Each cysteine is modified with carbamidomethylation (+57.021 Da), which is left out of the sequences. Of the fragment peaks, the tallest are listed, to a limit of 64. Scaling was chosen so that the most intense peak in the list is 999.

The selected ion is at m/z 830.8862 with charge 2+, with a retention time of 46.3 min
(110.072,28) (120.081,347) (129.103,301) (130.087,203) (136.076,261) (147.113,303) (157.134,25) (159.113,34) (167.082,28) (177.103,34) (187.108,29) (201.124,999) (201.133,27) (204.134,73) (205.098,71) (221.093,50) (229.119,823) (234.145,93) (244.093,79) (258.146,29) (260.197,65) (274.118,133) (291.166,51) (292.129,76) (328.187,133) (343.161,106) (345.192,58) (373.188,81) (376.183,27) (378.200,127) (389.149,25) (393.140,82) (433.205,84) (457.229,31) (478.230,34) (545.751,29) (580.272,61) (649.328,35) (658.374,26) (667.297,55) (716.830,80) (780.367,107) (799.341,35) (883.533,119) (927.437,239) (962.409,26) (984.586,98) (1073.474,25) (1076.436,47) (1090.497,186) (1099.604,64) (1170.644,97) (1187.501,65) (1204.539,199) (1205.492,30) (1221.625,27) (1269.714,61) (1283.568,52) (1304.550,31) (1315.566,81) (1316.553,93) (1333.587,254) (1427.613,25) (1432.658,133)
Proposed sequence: DIVENYFMRDSGSK - confident, 99%
Chemical formula: C71H109N19O25S
Calculated mass: 1659.7563 Da
Precursor error: +0.9 ppm
Share of listed intensity explained: 74%
Bond coverage: 11 of 13
Protein match: Transcription intermediary factor 1-beta (Trim28, Q62318)
Position in protein: 129-142
Neutral mass: 1659.758 Da
Residues whose order the peaks leave open: D1-I2, R9-D10
Assigned peaks: imm(F) (120.081), y1-H2O (129.103), y1-NH3 (130.087), imm(Y) (136.076), y1 (147.113), a2 (201.124), b2 (229.119), y2 (234.145), int. EN (244.093), y3 (291.166), b3 (328.187), int. VEN (343.161), y4 (378.200), b4 (457.229), y9 2+ (545.751), y6 (649.328), y11 2+ (667.297), y12 2+ (716.830), y7 (780.367), y8 (927.437), y9-NH3 (1073.474), y9 (1090.497), y10 (1204.539), b10 (1283.568), y11-H2O (1315.566), y11-NH3 (1316.553), y11 (1333.587), b12 (1427.613), y12 (1432.658)

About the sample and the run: The sample was taken from Mus musculus. Protease used: trypsin. Fragmentation was done with HCD.